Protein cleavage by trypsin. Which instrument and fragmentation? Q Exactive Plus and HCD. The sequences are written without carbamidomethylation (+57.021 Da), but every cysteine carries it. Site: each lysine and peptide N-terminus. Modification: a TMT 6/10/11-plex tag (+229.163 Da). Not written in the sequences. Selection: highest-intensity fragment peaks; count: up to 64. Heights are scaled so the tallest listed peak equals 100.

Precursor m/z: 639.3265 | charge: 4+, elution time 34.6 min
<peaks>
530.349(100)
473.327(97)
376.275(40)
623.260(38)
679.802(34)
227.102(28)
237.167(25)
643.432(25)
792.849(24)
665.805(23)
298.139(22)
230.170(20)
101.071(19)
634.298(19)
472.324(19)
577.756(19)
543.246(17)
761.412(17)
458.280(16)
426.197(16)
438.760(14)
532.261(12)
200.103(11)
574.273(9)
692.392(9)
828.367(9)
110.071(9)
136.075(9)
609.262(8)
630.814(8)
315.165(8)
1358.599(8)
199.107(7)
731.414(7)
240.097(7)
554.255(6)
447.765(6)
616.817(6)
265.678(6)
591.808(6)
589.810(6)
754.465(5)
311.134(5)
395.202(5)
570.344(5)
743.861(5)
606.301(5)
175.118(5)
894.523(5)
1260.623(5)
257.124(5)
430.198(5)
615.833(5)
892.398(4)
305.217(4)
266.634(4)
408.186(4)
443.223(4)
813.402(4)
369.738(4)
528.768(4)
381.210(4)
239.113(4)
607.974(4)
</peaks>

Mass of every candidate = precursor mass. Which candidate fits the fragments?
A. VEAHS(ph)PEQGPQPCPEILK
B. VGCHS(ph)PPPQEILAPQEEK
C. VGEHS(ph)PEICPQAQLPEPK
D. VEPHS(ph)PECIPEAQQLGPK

D fits best. b and y ions that find a matching peak: 2 for A, 1 for B, 4 for C and 16 for D.

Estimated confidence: 99%
Labelled peaks: 530.35 y3; 473.33 y2; 376.28 y1; 623.26 b8++; 679.80 b9++; 227.10 internal EP; 237.17 y2++; 643.43 y4; 792.85 b11++; 298.14 internal PEA; 230.17 tag ion; 101.07 Q immonium; 543.25 b7++; 761.41 b5-H3PO4; 458.28 b2; 426.20 internal PEAQ; 200.10 internal AQ; 574.27 b8-H3PO4++; 692.39 b4; 828.37 b12++; 110.07 H immonium; 630.81 b9-H3PO4++; 1358.60 b9; 199.11 internal EP-CO; 554.26 internal PEAQQ; 265.68 y3++; 754.47 y5-NH3; 743.86 b11-H3PO4++; 1260.62 b9-H3PO4; 257.12 internal QQ; 430.20 b5++; 892.40 b13++; 381.21 b5-H3PO4++